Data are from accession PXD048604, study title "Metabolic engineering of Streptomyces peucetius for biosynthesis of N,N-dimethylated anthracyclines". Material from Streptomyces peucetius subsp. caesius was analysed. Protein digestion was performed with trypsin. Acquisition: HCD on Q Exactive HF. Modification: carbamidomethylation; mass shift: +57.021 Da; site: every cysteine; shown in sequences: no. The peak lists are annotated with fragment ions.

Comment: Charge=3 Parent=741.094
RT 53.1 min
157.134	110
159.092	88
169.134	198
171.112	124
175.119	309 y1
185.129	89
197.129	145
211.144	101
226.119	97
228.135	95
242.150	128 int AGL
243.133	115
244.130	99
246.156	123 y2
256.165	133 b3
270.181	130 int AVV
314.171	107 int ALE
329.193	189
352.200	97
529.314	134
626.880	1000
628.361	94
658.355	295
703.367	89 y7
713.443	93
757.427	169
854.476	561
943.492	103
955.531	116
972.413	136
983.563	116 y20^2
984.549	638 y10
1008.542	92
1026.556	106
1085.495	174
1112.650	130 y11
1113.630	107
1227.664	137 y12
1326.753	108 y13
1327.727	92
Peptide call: AALEAGLAVVVDKPIAGTAVEAR
Confidence: strong
Formula: C98H169N27O31; Calculated monoisotopic mass: 2220.2478 Da; Intensity explained: 31%; Neutral mass: 2220.260 Da; Stretches of unproven order: A1-L3, E4-V10, P14-A16, G17-E21